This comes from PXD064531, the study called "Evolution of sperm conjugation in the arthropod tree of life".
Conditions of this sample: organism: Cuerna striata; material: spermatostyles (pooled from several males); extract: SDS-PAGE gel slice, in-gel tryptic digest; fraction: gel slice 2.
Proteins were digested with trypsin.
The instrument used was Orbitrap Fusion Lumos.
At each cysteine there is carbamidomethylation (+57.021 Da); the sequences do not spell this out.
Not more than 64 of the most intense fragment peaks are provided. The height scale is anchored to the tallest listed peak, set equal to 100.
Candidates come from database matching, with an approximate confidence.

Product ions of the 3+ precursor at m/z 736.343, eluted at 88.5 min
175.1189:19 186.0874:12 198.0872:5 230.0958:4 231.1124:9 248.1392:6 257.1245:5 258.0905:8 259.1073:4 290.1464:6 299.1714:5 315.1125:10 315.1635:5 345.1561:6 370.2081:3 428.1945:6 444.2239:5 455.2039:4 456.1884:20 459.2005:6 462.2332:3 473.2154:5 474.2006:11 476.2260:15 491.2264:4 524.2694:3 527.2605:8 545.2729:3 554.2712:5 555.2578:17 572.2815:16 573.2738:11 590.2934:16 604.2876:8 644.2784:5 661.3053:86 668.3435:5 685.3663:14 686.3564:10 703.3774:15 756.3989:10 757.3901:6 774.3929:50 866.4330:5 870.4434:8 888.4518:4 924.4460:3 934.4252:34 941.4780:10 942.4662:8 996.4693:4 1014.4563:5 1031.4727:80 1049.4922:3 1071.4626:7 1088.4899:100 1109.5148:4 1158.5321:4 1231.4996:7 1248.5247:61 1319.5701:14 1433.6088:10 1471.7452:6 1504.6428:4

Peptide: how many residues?
It contains 20 residues.

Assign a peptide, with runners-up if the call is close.
QFGGTVLANACGPCIGQWDR, high, 99%

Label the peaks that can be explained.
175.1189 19 y1
186.0874 12 int AN
198.0872 5 ?
230.0958 4 int PC-28
231.1124 9 ?
248.1392 6 a2
257.1245 5 int ANA
258.0905 8 int PC
259.1073 4 b2-17
290.1464 6 y2
299.1714 5 int LAN
315.1125 10 int CGP
315.1635 5 ?
345.1561 6 ?
370.2081 3 int LANA
428.1945 6 int GPCI
444.2239 5 ?
455.2039 4 ?
456.1884 20 ?
459.2005 6 y3-17
462.2332 3 ?
473.2154 5 b5-18
474.2006 11 b5-17
476.2260 15 y3
491.2264 4 b5
524.2694 3 ?
527.2605 8 ?
545.2729 3 ?
554.2712 5 ?
555.2578 17 ?
572.2815 16 b6-18
573.2738 11 ?
590.2934 16 b6
604.2876 8 y4
644.2784 5 y5-17
661.3053 86 y5
668.3435 5 ?
685.3663 14 b7-18
686.3564 10 b7-17
703.3774 15 b7
756.3989 10 b8-18
757.3901 6 b8-17
774.3929 50 y6
866.4330 5 ?
870.4434 8 b9-18
888.4518 4 b9
924.4460 3 ?
934.4252 34 y7
941.4780 10 b10-18
942.4662 8 b10-17
996.4693 4 ?
1014.4563 5 y8-17
1031.4727 80 y8
1049.4922 3 ?
1071.4626 7 y9-17
1088.4899 100 y9
1109.5148 4 ?
1158.5321 4 b12-18
1231.4996 7 y10-17
1248.5247 61 y10
1319.5701 14 y11
1433.6088 10 ?
1471.7452 6 ?
1504.6428 4 y13